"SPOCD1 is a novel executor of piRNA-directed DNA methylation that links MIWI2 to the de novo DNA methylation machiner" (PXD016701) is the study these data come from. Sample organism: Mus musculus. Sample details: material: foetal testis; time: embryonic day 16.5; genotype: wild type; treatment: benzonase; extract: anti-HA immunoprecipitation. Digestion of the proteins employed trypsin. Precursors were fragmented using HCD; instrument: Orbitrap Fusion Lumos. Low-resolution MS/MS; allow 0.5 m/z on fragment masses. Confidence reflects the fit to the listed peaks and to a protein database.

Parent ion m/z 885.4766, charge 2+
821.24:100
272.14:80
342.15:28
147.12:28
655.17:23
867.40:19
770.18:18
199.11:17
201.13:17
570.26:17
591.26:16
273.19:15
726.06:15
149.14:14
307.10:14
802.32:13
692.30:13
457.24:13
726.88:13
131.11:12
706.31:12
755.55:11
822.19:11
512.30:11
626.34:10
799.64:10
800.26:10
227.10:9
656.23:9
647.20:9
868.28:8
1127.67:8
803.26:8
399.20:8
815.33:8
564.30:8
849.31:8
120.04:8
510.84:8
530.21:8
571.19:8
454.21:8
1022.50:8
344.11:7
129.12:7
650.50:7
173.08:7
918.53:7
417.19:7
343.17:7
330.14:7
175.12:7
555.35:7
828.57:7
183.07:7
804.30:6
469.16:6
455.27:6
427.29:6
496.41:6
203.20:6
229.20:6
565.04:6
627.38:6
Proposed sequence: SLLSELPIDC[+57.0215]SPALVR
P(correct): 90%
Runners-up: n/a
Mods: carbamidomethylation on C10
Theoretical neutral mass: 1768.9393 Da
Mass error: -0.4 ppm
Matched intensity: 12%
Backbone bonds with an ion: 6 of 15
From protein: GATOR1 complex protein NPRL3 (Nprl3, Q8VIJ8)
Residues: 269-284
Assigned peaks: 173.08 = a2, 175.12 = y1, 183.07 = b2-H2O, 201.13 = b2, 512.30 = b5-H2O, 530.21 = b5, 555.35 = y5, 564.30 = y10²⁺, 802.32 = y7, 803.26 = y7 13C, 1127.67 = y10